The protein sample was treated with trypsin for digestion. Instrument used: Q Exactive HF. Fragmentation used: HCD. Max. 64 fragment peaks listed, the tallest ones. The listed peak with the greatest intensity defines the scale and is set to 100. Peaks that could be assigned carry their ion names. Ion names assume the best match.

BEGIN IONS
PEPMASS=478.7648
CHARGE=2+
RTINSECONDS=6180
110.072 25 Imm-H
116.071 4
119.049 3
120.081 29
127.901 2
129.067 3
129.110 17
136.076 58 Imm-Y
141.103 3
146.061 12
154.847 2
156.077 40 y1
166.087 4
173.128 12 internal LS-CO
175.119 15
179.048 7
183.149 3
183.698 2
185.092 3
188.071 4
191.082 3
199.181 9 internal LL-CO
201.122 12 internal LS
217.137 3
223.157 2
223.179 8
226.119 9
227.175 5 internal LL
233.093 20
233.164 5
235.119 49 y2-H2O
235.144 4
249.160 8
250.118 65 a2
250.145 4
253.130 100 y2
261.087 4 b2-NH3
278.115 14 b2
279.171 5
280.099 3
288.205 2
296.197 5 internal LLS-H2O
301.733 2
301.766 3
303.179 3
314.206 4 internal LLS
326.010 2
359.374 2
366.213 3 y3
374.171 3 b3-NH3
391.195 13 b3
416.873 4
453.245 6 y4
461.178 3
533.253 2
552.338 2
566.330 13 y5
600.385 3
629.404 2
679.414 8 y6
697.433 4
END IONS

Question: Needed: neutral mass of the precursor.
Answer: The expression (m/z − 1.00728) × 2 evaluates to 955.515 Da.

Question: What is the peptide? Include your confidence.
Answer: NYLLSLPH - 99%

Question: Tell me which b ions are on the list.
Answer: b2 and b3.